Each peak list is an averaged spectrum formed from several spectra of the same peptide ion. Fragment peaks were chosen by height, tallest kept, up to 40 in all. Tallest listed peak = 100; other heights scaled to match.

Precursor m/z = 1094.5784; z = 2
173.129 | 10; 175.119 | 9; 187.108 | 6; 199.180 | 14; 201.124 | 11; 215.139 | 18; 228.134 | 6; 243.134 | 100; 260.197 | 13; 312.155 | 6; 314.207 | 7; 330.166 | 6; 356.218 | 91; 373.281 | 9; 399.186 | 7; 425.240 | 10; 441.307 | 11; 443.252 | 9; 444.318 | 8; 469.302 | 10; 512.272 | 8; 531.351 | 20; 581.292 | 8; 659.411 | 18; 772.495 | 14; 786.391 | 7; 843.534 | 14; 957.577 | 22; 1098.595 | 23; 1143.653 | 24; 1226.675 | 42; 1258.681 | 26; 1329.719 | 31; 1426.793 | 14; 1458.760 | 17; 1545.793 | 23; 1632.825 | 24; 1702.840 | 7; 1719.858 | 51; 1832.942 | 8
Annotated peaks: b2 at 243.134; b3 at 356.218; y16 at 1719.858; y12 at 1329.719; y11 at 1258.681; y10 at 1143.653; y15 at 1632.825; y14 at 1545.793; y9 at 957.577; y5 at 531.351; a2 at 215.139; y6 at 659.411; y13 at 1458.760; y7 at 772.495; y8 at 843.534; y2 at 260.197; int IS at 201.124; a4 at 441.307; int IS-28 at 173.129; b4 at 469.302; int ELIS at 443.252; y3 at 373.281; y17 at 1832.942; y4 at 444.318; y16-17 at 1702.840; int LIS at 314.207
Putative IDs:
1. IELISSSEADWNALQSALLK (prob. 0.99)
Modifications: none
Molecular formula: C97H158N24O33
Monoisotopic mass: 2187.1423 Da
Cleavages seen: 17 of 19
Taxon: Escherichia coli
Stretches of unproven order: I1-E2, L19-K20

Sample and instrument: In terms of species, the sample is from Escherichia coli. Precursors were fragmented using HCD.